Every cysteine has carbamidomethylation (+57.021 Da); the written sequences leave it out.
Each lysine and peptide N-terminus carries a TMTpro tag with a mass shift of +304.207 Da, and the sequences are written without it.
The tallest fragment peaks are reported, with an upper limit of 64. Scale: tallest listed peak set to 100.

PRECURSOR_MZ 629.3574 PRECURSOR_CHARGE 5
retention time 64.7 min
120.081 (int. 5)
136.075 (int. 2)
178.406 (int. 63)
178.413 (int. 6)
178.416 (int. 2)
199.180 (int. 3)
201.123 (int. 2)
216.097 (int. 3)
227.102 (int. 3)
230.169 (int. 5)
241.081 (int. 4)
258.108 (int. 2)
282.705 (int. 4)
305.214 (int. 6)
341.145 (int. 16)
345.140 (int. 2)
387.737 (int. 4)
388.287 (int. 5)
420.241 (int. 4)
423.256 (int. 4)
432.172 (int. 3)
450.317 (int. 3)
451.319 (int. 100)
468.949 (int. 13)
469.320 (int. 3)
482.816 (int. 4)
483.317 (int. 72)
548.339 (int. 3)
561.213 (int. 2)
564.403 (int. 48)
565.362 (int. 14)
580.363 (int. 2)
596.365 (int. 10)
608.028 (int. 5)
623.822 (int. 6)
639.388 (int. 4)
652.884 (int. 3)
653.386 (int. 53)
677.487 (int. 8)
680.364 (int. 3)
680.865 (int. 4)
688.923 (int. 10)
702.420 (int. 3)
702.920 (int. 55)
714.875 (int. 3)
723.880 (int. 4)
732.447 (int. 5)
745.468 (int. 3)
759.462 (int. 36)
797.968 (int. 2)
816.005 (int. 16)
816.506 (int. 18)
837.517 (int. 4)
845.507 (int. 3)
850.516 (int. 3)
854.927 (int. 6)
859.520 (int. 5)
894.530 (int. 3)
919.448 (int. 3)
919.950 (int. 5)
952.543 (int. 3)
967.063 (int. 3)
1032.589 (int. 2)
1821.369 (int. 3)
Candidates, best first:
- DLKPENVLLSSQEEDCLIK | 0.99
PTMs: only the fixed ones | Calculated monoisotopic mass: 3141.7413 Da | Precursor error: +3.0 ppm | Share of listed intensity explained: 68% | Taxon: Homo sapiens | Neutral mass: 3141.751 Da | Stretches of unproven order: L2-K3, P4-E5, S11-Q12
Fragment annotation: 201.123: int LS; 216.097: int SQ; 227.102: int PE; 258.108: int QE; 282.705: y2^2+; 305.214: cleaved tag; 341.145: int PEN; 345.140: int SQE; 420.241: b1; 432.172: int SSQE; 451.319: y1; 483.317: b3^2+; 564.403: y2; 596.365: b5^2+; 653.386: b6^2+; 677.487: y3; 702.920: b7^2+; 759.462: b8^2+; 816.005: b9^2+; 816.506: b9^2+ iso1; 837.517: y4; 850.516: b10-18^2+; 859.520: b10^2+; 894.530: b11-17^2+; 952.543: y5; 967.063: b12^2+

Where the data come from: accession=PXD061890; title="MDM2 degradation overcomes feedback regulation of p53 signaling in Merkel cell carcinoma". Sample from Homo sapiens. Cleaved with trypsin. Instrument: Orbitrap Fusion Lumos (fragmentation by HCD).